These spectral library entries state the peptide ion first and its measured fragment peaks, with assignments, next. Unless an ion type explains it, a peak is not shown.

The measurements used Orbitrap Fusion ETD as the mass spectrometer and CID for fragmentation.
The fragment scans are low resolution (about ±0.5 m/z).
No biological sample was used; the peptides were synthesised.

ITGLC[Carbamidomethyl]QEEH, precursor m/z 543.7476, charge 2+
mz = 187.18; height = 11; assignment = a2
mz = 215.16; height = 21; assignment = b2
mz = 254.20; height = 8; assignment = b3-H2O
mz = 272.16; height = 7; assignment = b3
mz = 357.28; height = 16; assignment = a4
mz = 385.27; height = 7; assignment = b4
mz = 414.26; height = 8; assignment = y3
mz = 436.78; height = 17; assignment = y7^2+
mz = 487.40; height = 61; assignment = y8^2+
mz = 517.31; height = 6; assignment = a5
mz = 524.25; height = 6; assignment = y4-H2O
mz = 534.64; height = 87; assignment = parent-H2O^2+
mz = 702.32; height = 47; assignment = y5
mz = 703.31; height = 12; assignment = y5 M+1
mz = 802.41; height = 5; assignment = b7
mz = 815.36; height = 7; assignment = y6
mz = 872.38; height = 100; assignment = y7
mz = 873.38; height = 31; assignment = y7 M+1
mz = 931.44; height = 5; assignment = b8
mz = 973.46; height = 11; assignment = y8
P(correct): 99%

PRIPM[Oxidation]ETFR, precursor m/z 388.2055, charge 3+
mz = 175.10; height = 5; assignment = y1
mz = 254.12; height = 10; assignment = b2
mz = 306.33; height = 54; assignment = b5^2+
mz = 322.22; height = 13; assignment = y2
mz = 370.56; height = 25; assignment = b6^2+
mz = 382.45; height = 100; assignment = parent-H2O^3+
mz = 398.79; height = 25; assignment = y6^2+
mz = 423.27; height = 23; assignment = y3
mz = 424.27; height = 5; assignment = y3 M+1
mz = 455.22; height = 7; assignment = y7^2+
mz = 533.40; height = 13; assignment = y8^2+
mz = 552.31; height = 35; assignment = y4
mz = 553.34; height = 9; assignment = y4 M+1
mz = 611.37; height = 4; assignment = b5
P(correct): 99%

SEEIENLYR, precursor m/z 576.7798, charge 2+
mz = 175.13; height = 8; assignment = y1
mz = 189.10; height = 11; assignment = a2
mz = 217.08; height = 40; assignment = b2
mz = 338.20; height = 69; assignment = y2
mz = 346.15; height = 42; assignment = b3
mz = 431.24; height = 15; assignment = a4
mz = 451.29; height = 18; assignment = y3
mz = 459.32; height = 48; assignment = b4
mz = 460.25; height = 10; assignment = b4 M+1
mz = 468.88; height = 17; assignment = y7^2+
mz = 533.39; height = 7; assignment = y8^2+
mz = 565.34; height = 54; assignment = y4
mz = 566.37; height = 11; assignment = y4 M+1
mz = 567.66; height = 56; assignment = parent-H2O^2+
mz = 588.34; height = 11; assignment = b5
mz = 685.29; height = 7; assignment = b6-NH3
mz = 694.37; height = 98; assignment = y5
mz = 695.35; height = 29; assignment = y5 M+1
mz = 702.29; height = 8; assignment = b6
mz = 797.42; height = 7; assignment = b7-H2O
mz = 798.37; height = 21; assignment = b7-NH3
mz = 799.43; height = 7; assignment = b7-NH3 M+1
mz = 807.51; height = 61; assignment = y6
mz = 808.51; height = 17; assignment = y6 M+1
mz = 815.40; height = 35; assignment = b7
mz = 816.40; height = 8; assignment = b7 M+1
mz = 936.51; height = 100; assignment = y7
mz = 937.50; height = 33; assignment = y7 M+1
mz = 961.43; height = 10; assignment = b8-NH3
mz = 978.50; height = 19; assignment = b8
P(correct): 99%

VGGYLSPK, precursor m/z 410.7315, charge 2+
mz = 157.09; height = 24; assignment = b2
mz = 244.17; height = 8; assignment = y2
mz = 331.22; height = 27; assignment = y3
mz = 377.20; height = 14; assignment = b4
mz = 401.53; height = 35; assignment = parent-H2O^2+
mz = 444.29; height = 30; assignment = y4
mz = 445.25; height = 9; assignment = y4 M+1
mz = 462.29; height = 7; assignment = a5
mz = 490.26; height = 12; assignment = b5
mz = 607.39; height = 10; assignment = y5
mz = 664.42; height = 90; assignment = y6
mz = 665.41; height = 30; assignment = y6 M+1
mz = 721.43; height = 100; assignment = y7
mz = 722.43; height = 34; assignment = y7 M+1
P(correct): 99%